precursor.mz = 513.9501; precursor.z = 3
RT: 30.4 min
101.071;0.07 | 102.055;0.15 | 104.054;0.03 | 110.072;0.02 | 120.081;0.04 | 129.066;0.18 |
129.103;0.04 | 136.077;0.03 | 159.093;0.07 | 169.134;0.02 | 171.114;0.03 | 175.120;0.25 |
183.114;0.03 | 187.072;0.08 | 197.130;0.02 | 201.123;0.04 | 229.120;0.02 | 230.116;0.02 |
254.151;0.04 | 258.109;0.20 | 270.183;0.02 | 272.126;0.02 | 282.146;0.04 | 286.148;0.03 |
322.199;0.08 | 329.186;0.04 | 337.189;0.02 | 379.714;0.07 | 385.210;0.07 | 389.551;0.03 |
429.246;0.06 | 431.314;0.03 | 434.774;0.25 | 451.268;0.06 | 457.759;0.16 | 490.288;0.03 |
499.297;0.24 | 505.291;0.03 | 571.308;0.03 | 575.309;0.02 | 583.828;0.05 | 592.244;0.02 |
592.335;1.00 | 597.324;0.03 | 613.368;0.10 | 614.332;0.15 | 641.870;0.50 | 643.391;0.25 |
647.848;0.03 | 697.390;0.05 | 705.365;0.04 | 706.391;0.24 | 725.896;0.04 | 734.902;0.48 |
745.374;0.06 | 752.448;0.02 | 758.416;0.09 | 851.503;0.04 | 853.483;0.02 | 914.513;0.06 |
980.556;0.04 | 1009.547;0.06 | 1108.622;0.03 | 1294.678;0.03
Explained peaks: 175.120 y1 +R | 613.368 y5 | 434.774 y7++ +VR | 499.297 y8++ +E | 592.335 y9++ +W | 641.870 y10++ +V | 706.391 y11++ +E | 734.902 y12++ +G | 129.066 b2 +AG | 258.109 b3 +E | 752.448 y6-NH3 | 980.556 y8-NH3 | 490.288 y8-H2O++ | 697.390 y11-H2O++ | 725.896 y12-H2O++ | 101.071 a2 | 230.116 a3 | 187.072 int GE | 201.123 int EV-CO | 229.120 int EV | 102.055 immonium E | 159.093 immonium W
Potential peptides:
* AGEVWEVRPLLDR	0.99
PTMs: none; Chemical formula: C69H110N20O20; Mass error: +5.2 ppm; Explained intensity: 66%; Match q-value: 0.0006; Residues the ladder does not order: V7-R8, P9-D12

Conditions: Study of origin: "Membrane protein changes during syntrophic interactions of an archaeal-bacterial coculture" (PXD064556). Species in the dataset: Nitratidesulfovibrio vulgaris str. Hildenborough and Methanococcus maripaludis S2. Sample conditions: material: whole cells; medium: CCMA medium, anaerobic, 37 °C; time: stationary phase. The enzyme used for digestion was trypsin. The instrument in this experiment was Orbitrap Exploris 480; ions were fragmented by HCD.